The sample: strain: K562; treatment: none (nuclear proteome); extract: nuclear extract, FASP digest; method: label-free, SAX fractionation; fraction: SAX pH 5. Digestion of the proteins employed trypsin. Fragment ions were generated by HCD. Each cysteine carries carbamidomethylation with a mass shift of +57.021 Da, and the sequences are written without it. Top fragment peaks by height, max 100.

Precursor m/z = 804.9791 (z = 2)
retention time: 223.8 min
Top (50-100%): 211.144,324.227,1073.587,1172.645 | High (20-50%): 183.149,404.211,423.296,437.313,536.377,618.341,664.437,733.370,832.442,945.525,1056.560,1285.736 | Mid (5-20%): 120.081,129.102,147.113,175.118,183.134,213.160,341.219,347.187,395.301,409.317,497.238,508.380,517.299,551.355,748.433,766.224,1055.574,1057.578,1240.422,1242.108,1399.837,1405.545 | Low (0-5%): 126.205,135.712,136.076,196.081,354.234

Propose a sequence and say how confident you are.
LPILVQLVDTLGAEK (confidence 99%)

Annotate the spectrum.
y1 147.113
y3 347.187
y4 404.211
y5 517.299
y6 618.341
y7 733.370
y8 832.442
y9 945.525
y10 1073.587
y11 1172.645
y12 1285.736
y14++ 748.433
b2 211.144
b3 324.227
b4 437.313
b5 536.377
b6 664.437
y1-H2O 129.102
y10-H2O 1055.574
y10-NH3 1056.560
a2 183.149
a4 409.317
a5 508.380
int LV 213.160
int LVQ 341.219
int PILV 423.296
int PILVQ 551.355

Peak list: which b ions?
b2, b3, b4, b5 and b6.

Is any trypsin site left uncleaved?
Missed cleavages: none.

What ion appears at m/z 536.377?
You are looking at b5 at m/z 536.377, which corresponds to the first 5 residues (LPILV), charge 1+.